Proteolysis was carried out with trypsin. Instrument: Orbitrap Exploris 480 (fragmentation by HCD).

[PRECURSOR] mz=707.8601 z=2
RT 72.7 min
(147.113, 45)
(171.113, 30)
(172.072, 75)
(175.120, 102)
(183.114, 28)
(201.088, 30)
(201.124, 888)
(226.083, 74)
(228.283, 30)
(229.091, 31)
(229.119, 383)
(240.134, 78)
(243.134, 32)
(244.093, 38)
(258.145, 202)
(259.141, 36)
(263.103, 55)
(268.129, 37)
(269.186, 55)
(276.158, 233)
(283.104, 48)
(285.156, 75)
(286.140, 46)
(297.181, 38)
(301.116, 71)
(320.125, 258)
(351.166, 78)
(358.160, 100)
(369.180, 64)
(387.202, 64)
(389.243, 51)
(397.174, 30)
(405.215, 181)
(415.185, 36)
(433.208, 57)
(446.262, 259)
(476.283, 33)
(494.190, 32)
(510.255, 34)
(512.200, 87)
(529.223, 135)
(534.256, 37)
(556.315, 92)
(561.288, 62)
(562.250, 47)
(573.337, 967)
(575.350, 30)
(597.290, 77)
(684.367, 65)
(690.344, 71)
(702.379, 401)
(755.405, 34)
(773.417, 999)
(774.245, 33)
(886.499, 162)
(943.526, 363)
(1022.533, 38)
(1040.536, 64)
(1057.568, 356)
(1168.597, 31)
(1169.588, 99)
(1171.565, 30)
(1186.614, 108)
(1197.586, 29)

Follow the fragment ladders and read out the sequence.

The neutral mass of the precursor (m/z 707.8601, 2+) is 1413.706 Da.

y-ion ladder, read starting at the C-terminus, from H2O plus a proton (19.018):
y1 175.120: +156.102 = R
y ion 476.283: +301.163 = an unassigned stretch
y ion 573.337: +97.054 = P
y ion 702.379: +129.042 = E
y ion 773.417: +71.038 = A
y ion 886.499: +113.082 = L/I
y ion 943.526: +57.027 = G
y ion 1057.568: +114.042 = N
y ion 1186.614: +129.046 = E
Interval from the last y ion to the full peptide (MH+): 228.10 = a gap that may be D + L/I, or E + V, or M + P, or N + N (this step gives no order)

b fragments, read from the N-terminus, starting with one proton (1.007):
b2 229.119: +228.112 = a gap that may be D + L/I, or E + V, or M + P (this step gives no order)
b3 358.160: +129.041 = E
b5 529.223: +171.063 = a gap that may be G + N (this step gives no order)

Sequence with mass gaps: <gap 228.112>ENGLAEP<gap 301.163>R. L = Leu or Ile.

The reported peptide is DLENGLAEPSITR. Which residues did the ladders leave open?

228.112: DL, 228.111 by calculation
301.163: SIT, 301.164 by calculation
Total: 1413.710 Da calculated, 1413.706 Da from the precursor.

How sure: 99%
Interpreted peaks: {"y1": 175.120, "y4": 476.283, "y5": 573.337, "y6": 702.379, "y7": 773.417, "y8": 886.499, "y9": 943.526, "y10": 1057.568, "y11": 1186.614, "b2": 229.119, "b3": 358.160, "b5": 529.223, "y2-NH3": 259.141, "y5-NH3": 556.315, "y6-H2O": 684.367, "y7-H2O": 755.405, "y10-NH3": 1040.536, "y11-H2O": 1168.597, "y11-NH3": 1169.588, "b5-NH3": 512.200, "a2": 201.124, "internal GL": 171.113, "internal NG": 172.072, "internal AE": 201.088, "internal EN-H2O": 226.083, "internal LE": 243.134, "internal EN": 244.093, "internal ENG-H2O": 283.104, "internal NGL": 285.156, "internal ENG": 301.116}